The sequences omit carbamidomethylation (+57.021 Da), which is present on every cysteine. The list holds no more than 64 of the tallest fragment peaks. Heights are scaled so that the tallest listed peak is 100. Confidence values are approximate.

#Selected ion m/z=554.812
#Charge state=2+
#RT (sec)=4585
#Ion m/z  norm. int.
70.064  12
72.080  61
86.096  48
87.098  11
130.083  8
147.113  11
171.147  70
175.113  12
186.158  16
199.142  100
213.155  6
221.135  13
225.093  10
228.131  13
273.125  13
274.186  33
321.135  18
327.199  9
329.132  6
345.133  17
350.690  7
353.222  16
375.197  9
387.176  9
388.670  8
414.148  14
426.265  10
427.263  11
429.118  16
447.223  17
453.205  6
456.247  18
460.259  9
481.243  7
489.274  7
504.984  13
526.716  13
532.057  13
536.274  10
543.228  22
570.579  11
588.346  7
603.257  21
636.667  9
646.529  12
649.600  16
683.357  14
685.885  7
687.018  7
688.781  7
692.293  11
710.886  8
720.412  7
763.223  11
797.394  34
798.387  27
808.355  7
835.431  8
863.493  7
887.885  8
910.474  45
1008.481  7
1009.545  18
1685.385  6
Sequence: VVINFFDVR
Certainty: very high, 99%
PTMs: none
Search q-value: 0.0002
Protein: Eukaryotic translation initiation factor 3 subunit B (L484_007145, W9S9Y5)
Precursor neutral mass: 1107.609 Da
Stretches of unproven order: V8-R9
Labelled peaks:
- 72.080: imm(V)
- 86.096: imm(L/I)
- 87.098: imm(L/I) isotope
- 171.147: a_2
- 199.142: b_2
- 228.131: int IN
- 274.186: y_2
- 327.199: int VIN
- 426.265: b_4
- 447.223: y_7-NH3++
- 536.274: y_4
- 683.357: y_5
- 720.412: b_6
- 797.394: y_6
- 835.431: b_7
- 910.474: y_7
- 1009.545: y_8

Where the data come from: The biological material was derived from Morus alba. Conditions of this sample: material: suspension culture cells; extract: total protein, phenol extraction, tryptic digest; time: 24 h. The peptides result from digestion with trypsin. Which instrument and fragmentation? 6550 iFunnel Q-TOF LC/MS and CID.